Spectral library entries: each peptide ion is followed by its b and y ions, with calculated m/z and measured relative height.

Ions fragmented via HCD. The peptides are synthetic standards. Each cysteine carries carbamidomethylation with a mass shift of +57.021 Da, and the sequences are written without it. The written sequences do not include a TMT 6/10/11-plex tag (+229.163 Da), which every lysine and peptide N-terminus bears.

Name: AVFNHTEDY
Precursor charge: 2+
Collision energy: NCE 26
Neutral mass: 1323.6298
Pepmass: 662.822
MZ	Relative intensity (%)	Annotation
182.081	3	y1
297.108	8	y2
301.207	3	b1
399.727	30	b5 2+
400.276	5	b2
426.151	2	y3
450.250	41	b6 2+
514.772	40	b7 2+
527.198	5	y4
547.344	10	b3
572.285	100	b8 2+
661.387	61	b4
664.257	8	y5
778.300	3	y6
798.446	25	b5
899.494	6	b6
925.369	2	y7
1024.437	2	y8

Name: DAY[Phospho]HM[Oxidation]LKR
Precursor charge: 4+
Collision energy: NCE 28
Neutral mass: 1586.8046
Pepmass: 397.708
MZ	Relative intensity (%)	Annotation
175.119	35	y1
266.692	16	y2 2+
310.523	28	y5 3+
323.234	52	y3 2+
345.197	48	b1
391.533	6	y6 3+
396.752	63	y4 2+
398.665	100	b4 2+
415.212	23	y7 3+
416.234	71	b2
465.281	54	y5 2+
471.905	37	b7 3+
586.796	10	y6 2+
659.264	32	b3

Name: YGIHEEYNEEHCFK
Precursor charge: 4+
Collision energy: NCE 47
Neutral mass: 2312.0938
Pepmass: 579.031
MZ	Relative intensity (%)	Annotation
342.191	1	y3 2+
350.703	59	b4 2+
376.276	50	y1
393.234	29	b1
410.720	6	y4 2+
415.224	39	b5 2+
450.255	100	b2
479.745	37	b6 2+
523.344	36	y2
561.277	6	b7 2+
563.339	76	b3
618.298	4	b8 2+
683.375	27	y3
700.398	9	b4
820.434	4	y4
829.441	3	b5
949.476	1	y5
958.483	3	b6

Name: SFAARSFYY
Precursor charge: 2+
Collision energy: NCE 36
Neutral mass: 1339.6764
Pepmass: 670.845
MZ	Relative intensity (%)	Annotation
182.081	26	y1
317.202	41	b1
345.145	38	y2
381.727	59	b5 2+
425.243	28	b6 2+
464.271	39	b2
498.777	25	b7 2+
535.308	100	b3
580.309	43	b8 2+
606.345	75	b4
735.346	8	y5
762.446	3	b5
806.383	20	y6
877.420	36	y7
996.546	10	b7
1024.489	59	y8

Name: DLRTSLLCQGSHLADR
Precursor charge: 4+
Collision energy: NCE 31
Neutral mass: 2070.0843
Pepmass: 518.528
MZ	Relative intensity (%)	Annotation
175.119	39	y1
290.146	3	y2
306.167	31	y5 2+
307.695	7	b3 2+
345.197	76	b1
349.683	8	y6 2+
361.183	36	y3
378.193	8	y7 2+
401.735	2	b5 2+
458.281	17	b2
474.267	53	y4
514.819	32	b7 2+
522.238	8	y9 2+
533.282	22	b12 3+
570.977	12	b13 3+
576.305	100	y15 3+
578.780	4	y10 2+
594.656	3	b14 3+
594.834	29	b8 2+
611.326	26	y5
632.998	26	b15 3+
658.863	13	b9 2+
687.374	33	b10 2+
698.358	11	y6
729.362	4	y13 2+
730.890	46	b11 2+
755.379	18	y7
799.420	7	b12 2+
883.438	6	y8
1043.469	3	y9

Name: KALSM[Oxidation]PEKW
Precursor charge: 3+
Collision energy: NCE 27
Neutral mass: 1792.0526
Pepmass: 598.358
MZ	Relative intensity (%)	Annotation
205.097	3	y1
294.218	10	b1 2+
329.736	14	b2 2+
386.278	55	b3 2+
394.729	28	y4 2+
429.794	36	b4 2+
468.247	4	y5 2+
503.312	100	b5 2+
562.355	23	y2
587.428	3	b1
616.360	16	b7 2+
691.398	5	y3
771.549	5	b3
788.450	65	y4
858.581	3	b4
935.486	3	y5
1005.617	5	b5
1022.518	8	y6

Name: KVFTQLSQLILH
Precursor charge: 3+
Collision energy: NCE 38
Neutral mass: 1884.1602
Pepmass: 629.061
MZ	Relative intensity (%)	Annotation
156.077	100	y1
269.161	29	y2
294.218	3	b1 2+
343.752	4	b2 2+
382.245	2	y3
417.286	5	b3 2+
467.810	6	b4 2+
531.839	39	b5 2+
587.428	3	b1
588.381	33	b6 2+
631.897	43	b7 2+
695.927	90	b8 2+
752.469	32	b9 2+
809.011	5	b10 2+
833.565	2	b3
934.613	1	b4
1062.671	3	b5
1175.755	2	b6
1262.787	3	b7
1390.846	1	b8

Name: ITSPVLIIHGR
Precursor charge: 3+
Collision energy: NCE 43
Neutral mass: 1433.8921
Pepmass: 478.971
MZ	Relative intensity (%)	Annotation
175.119	17	y1
185.103	7	y3 2+
232.140	14	y2
241.645	2	y4 2+
343.254	20	b1
369.199	26	y3
444.302	28	b2
482.283	36	y4
531.334	100	b3
595.367	25	y5
628.387	2	b4
708.452	18	y6
727.455	25	b5
807.520	7	y7
840.539	6	b6

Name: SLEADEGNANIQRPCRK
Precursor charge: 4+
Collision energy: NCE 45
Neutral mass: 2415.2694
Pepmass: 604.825
MZ	Relative intensity (%)	Annotation
266.692	2	y2 2+
317.202	40	b1
346.707	1	y3 2+
376.276	29	y1
395.234	12	y4 2+
396.240	1	y7 3+
430.286	56	b2
457.933	2	y9 3+
514.954	4	y11 3+
537.314	3	y6 2+
557.969	4	y12 3+
559.329	100	b3
593.856	2	y7 2+
596.311	1	y13 3+
630.366	40	b4
650.877	6	y8 2+
686.396	8	y9 2+
692.407	1	y3
743.417	4	y10 2+
745.393	98	b5
771.928	9	y11 2+
789.460	13	y4
836.449	8	y12 2+
874.436	13	b6
893.963	4	y13 2+
929.481	6	y14 2+
931.457	18	b7
942.957	1	b15 2+
994.003	3	y15 2+
1045.500	8	b8
1050.545	2	y16 2+
1116.537	2	b9
1230.580	2	b10

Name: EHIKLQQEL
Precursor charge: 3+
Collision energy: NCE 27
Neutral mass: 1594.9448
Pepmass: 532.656
MZ	Relative intensity (%)	Annotation
132.102	13	y1
248.639	3	b2 2+
261.145	8	y2
305.182	5	b3 2+
359.213	3	b1
389.203	18	y3
483.810	85	b4 2+
496.272	21	b2
540.352	77	b5 2+
604.382	100	b6 2+
630.346	5	y5
668.411	44	b7 2+
732.932	15	b8 2+
987.604	5	y6

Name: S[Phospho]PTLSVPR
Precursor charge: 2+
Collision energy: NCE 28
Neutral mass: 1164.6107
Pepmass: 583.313
MZ	Relative intensity (%)	Annotation
175.119	11	y1
272.172	29	y2
371.240	8	y3
397.169	100	b1
458.272	17	y4
571.356	8	y5
672.404	2	y6
708.353	5	b4
769.457	92	y7
795.385	3	b5
894.453	7	b6